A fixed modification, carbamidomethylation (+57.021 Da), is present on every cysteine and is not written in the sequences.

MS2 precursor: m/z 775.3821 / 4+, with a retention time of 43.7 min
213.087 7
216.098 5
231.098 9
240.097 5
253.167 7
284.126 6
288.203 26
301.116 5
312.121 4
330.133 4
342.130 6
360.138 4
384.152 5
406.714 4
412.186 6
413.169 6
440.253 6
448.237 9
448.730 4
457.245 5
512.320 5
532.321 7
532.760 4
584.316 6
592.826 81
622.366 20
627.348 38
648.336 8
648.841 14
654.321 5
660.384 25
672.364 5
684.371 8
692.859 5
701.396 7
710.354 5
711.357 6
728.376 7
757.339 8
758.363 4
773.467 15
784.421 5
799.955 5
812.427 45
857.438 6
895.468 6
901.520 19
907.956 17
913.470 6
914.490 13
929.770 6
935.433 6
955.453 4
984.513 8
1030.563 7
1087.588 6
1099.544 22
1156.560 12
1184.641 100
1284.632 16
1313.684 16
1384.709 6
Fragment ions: 1184.641 -> y10 | 592.826 -> y10 2+ | 812.427 -> b7 | 627.348 -> b5 | 660.384 -> y5 | 1099.544 -> b10 | 901.520 -> y7 | 907.956 -> y16 2+ | 1313.684 -> y11 | 1284.632 -> b12 | 773.467 -> y6 | 648.841 -> y11-NH3 2+ | 1156.560 -> b11 | 448.237 -> b8-H2O 2+ | 231.098 -> int. TE | 684.371 -> b6 | 648.336 -> y11-H2O 2+ | 984.513 -> b9 | 532.321 -> y4 | 253.167 -> b2-NH3 | 728.376 -> y13 2+ | 1030.563 -> y8 | 213.087 -> int. TE-H2O | 1384.709 -> y12 | 857.438 -> y15 2+ | 584.316 -> y10-NH3 2+ | 284.126 -> int. EPG | 342.130 -> int. TEE-H2O | 895.468 -> b8-H2O | 412.186 -> int. PGEQ | 913.470 -> b8 | 413.169 -> int. EPGE | 1087.588 -> y9 | 512.320 -> b4 | 301.116 -> int. DGQ | 457.245 -> b8 2+ | 692.859 -> y12 2+ | 448.730 -> b8-NH3 2+ | 312.121 -> int. EEA-H2O | 330.133 -> int. EEA | 360.138 -> int. TEE | 406.714 -> b7 2+
Best hit: IRLEDGQTADGQTEEAAEPGEQLQTQKR (prob. 99%)
Modified residues: none
Formula: C126H208N40O51
Calculated mass: 3097.4912 Da
Bonds covered: 20 of 27
Protein: tRNA-dihydrouridine(47) synthase [NAD(P)(+)]-like (DUS3L, Q96G46)
Position in protein: 75-102
Stretches of unproven order: I1-E4, T25-R28

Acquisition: Biological source: Homo sapiens. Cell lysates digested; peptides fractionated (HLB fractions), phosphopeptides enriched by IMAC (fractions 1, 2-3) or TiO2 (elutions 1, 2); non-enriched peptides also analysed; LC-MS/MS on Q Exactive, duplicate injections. Conditions of this sample: material: cultured colon cancer cells; method: Q Exactive LC-MS/MS. The protease here was trypsin. Fragmentation was done with HCD.